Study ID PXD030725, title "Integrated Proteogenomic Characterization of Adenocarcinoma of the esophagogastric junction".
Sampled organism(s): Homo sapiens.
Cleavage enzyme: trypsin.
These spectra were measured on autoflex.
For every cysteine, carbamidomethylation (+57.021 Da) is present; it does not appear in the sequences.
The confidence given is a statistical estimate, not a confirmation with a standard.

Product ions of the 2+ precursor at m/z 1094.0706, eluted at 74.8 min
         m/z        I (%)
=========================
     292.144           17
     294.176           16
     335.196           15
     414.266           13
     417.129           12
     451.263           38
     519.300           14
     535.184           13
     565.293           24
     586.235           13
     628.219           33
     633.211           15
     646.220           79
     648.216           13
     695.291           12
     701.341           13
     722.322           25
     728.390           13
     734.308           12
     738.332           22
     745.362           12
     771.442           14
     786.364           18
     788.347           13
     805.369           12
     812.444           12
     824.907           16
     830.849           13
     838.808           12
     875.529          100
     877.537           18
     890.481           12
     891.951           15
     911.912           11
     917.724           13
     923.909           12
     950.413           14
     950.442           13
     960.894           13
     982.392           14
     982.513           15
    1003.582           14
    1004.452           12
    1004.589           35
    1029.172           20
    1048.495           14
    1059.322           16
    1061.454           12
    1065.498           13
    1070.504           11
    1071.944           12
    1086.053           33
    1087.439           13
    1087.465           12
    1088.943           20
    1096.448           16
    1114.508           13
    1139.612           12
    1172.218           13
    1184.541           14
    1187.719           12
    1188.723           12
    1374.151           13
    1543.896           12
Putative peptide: EGGGCGQPSGILAQPTLLYLR
Estimated probability: 0.55
Lower-ranked matches: none
Measured neutral mass: 2186.127 Da
Matched peaks: 451.26 y3, 875.53 y7, 1003.58 y8, 1187.72 y10, 771.44 y14(2+), 646.22 b7, 1184.54 b13, 628.22 b7-H2O, 982.39 b11-H2O, 1096.45 b12-NH3, 1188.72 y10 isotope